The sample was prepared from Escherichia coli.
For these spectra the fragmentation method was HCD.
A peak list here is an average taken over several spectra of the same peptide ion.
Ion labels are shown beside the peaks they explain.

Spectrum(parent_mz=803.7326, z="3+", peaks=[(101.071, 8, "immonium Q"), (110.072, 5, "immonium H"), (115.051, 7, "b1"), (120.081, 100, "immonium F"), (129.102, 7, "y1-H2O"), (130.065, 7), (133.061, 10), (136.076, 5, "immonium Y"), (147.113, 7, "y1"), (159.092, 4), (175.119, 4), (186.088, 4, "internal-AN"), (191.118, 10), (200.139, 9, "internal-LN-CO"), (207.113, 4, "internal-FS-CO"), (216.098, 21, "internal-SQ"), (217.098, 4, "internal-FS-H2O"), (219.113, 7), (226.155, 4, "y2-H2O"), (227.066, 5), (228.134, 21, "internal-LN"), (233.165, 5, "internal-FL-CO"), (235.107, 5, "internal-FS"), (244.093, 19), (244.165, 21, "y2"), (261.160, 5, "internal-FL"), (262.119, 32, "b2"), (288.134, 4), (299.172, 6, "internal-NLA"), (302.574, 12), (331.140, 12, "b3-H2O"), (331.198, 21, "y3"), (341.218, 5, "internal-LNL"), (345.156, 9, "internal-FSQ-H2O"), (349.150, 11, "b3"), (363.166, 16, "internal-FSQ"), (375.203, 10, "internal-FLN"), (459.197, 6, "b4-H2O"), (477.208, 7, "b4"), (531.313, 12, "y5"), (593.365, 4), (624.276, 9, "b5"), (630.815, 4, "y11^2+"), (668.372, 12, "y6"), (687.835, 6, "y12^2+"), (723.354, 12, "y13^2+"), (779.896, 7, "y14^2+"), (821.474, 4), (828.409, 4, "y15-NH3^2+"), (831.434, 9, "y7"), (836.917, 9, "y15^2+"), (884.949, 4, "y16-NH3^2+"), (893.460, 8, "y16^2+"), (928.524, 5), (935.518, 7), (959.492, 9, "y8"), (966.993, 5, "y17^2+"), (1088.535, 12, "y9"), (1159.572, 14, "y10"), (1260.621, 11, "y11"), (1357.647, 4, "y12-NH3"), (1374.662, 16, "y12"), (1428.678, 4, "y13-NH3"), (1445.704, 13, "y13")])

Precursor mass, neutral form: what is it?
Subtract 1.00728 from the m/z and multiply the result by 3: 2408.176 Da.

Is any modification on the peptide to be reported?
The answer is yes: carbamylation on the N-terminus.

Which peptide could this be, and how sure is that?
1) [Carbamyl]-AFSQFLNLANTAEQYHSISPK: 99%